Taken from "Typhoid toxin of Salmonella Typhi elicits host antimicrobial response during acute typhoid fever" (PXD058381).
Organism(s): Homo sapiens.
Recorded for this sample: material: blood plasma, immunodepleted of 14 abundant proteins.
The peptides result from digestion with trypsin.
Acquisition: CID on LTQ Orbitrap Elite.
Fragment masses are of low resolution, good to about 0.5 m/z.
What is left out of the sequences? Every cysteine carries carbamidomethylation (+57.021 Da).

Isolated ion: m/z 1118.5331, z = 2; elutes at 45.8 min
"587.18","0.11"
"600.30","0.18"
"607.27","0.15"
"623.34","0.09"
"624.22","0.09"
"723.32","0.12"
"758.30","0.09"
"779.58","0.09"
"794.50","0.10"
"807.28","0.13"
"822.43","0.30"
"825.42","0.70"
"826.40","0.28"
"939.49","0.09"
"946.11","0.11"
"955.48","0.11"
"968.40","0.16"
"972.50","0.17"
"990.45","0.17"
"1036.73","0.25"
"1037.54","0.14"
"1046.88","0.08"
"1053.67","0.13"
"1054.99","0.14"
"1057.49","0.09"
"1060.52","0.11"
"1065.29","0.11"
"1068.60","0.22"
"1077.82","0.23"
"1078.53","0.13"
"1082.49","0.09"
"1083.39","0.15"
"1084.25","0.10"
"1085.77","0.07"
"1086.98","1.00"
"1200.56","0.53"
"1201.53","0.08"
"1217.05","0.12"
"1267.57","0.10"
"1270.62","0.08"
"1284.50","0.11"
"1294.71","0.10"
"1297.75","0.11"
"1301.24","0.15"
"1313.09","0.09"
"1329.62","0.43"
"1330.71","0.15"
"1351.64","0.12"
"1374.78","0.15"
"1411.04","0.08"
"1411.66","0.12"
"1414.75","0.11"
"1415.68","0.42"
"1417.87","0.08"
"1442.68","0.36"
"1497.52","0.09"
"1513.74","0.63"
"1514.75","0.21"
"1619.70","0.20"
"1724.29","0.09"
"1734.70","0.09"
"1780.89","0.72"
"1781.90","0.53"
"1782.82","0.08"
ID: AGAQQPAVALETCNPQPCPAR (high, 99%)
Modified residues: only the fixed ones
Formula: C92H150N30O31S2
Calculated mass: 2235.0525 Da
Mass error: -0.4 ppm
Intensity explained: 47%
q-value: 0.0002
Precursor neutral mass: 2235.052 Da
Order not fixed by the main ion series: A1-Q5, P6-V8, T12-C13, P15-Q16, P17-R21
Matched peaks: {"1780.89": "y16", "825.42": "y7", "1513.74": "y13", "1200.56": "y10", "1781.90": "y16 iso1", "1329.62": "y11", "1442.68": "y12", "826.40": "y7 iso1", "1514.75": "y13 iso1", "1619.70": "b16-NH3", "600.30": "y5", "1330.71": "y11 iso1", "607.27": "b7-NH3", "1411.66": "b14", "723.32": "b8", "1297.75": "b13", "794.50": "b9", "1082.49": "y9-NH3", "939.49": "y8", "1201.53": "y10 iso1"}